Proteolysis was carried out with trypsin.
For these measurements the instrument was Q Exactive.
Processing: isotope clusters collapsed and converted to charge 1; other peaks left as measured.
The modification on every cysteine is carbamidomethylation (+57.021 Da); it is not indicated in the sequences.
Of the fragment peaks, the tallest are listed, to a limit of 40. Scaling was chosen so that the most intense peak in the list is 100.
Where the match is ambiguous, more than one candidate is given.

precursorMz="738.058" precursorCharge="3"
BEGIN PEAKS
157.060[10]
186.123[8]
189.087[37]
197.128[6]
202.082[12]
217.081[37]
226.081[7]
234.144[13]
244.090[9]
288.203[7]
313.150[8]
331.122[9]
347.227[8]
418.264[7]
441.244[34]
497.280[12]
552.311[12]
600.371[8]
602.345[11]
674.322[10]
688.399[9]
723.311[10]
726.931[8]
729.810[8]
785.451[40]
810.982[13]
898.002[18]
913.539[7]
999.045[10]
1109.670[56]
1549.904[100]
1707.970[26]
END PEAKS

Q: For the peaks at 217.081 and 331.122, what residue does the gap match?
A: A gap of 114.041 fits asparagine (N), residue mass 114.043.

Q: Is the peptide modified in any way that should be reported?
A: None to report.

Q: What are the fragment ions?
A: 234.144 -> y2 +SK | 347.227 -> y3 +L | 418.264 -> y4 +A | 688.399 -> y8 | 785.451 -> y9 +P | 913.539 -> y10 +K | 1109.670 -> y12 +PV | 726.931 -> y16^2 | 1549.904 -> y17 +P | 810.982 -> y18^2 +A | 1707.970 -> y19 +S | 898.002 -> y20^2 +S | 217.081 -> b2 +SE | 331.122 -> b3 +N | 189.087 -> a2 | 186.123 -> internal GK | 197.128 -> internal PV | 202.082 -> internal NS | 226.081 -> internal EN-H2O | 244.090 -> internal EN | 313.150 -> internal PTGG | 441.244 -> internal PTGGK

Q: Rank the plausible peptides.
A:
1. SENSSSAPTGGKPVKPGAAAALSK [99%]

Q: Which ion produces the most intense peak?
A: The ion y17 accounts for m/z 1549.904: the last 17 residues (PTGGKPVKPGAAAALSK), charge 1+.

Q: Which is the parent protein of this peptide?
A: Cytospin-A (Specc1l, Q2KN99), residues 28 to 51.